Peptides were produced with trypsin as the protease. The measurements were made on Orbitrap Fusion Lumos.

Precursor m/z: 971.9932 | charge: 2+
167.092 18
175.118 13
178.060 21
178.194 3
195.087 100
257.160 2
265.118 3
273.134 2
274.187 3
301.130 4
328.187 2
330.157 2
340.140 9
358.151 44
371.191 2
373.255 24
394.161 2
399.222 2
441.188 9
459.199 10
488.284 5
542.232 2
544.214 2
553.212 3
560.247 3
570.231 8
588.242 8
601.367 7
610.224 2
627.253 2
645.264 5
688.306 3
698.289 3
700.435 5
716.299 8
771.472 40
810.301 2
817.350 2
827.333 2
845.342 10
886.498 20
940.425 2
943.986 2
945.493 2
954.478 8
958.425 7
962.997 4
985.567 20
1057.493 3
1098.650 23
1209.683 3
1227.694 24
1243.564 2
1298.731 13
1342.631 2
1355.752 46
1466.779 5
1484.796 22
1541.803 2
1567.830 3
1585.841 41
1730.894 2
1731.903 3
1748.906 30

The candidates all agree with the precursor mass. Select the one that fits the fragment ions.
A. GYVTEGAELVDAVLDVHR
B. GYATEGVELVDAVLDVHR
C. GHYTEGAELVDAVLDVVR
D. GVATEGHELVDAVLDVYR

Answer: C
Compare the matched b and y ions: 1 for A, 1 for B, 27 for C and 1 for D.

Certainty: secure, 99%
Fragment annotation: 195.087 = b2; 1355.752 = y13; 358.151 = b3; 1585.841 = y15; 771.472 = y7; 1748.906 = y16; 373.255 = y3; 1227.694 = y11; 1098.650 = y10; 1484.796 = y14; 985.567 = y9; 886.498 = y8; 167.092 = a2; 1298.731 = y12; 175.118 = y1; 459.199 = b4; 845.342 = b8; 441.188 = b4-H2O; 340.140 = b3-H2O; 588.242 = b5; 716.299 = b7; 570.231 = b5-H2O; 601.367 = y5; 958.425 = b9; 488.284 = y4; 645.264 = b6; 700.435 = y6; 1466.779 = y14-H2O; 301.130 = internal HY; 962.997 = precursor-H2O 2+; 274.187 = y2; 1057.493 = b10; 698.289 = b7-H2O; 1567.830 = y15-H2O; 1209.683 = y11-H2O; 1731.903 = y16-H2O isotope; 688.306 = a7; 265.118 = internal YT; 560.247 = a5; 817.350 = a8; 627.253 = b6-H2O; 394.161 = internal YTE; 328.187 = internal LVD; 1243.564 = b12; 827.333 = b8-H2O; 273.134 = internal HY-CO; 1730.894 = y16-H2O; 940.425 = b9-H2O; 330.157 = a3; 257.160 = y2-NH3; 1342.631 = b13; 371.191 = internal GAEL; 399.222 = internal LVDA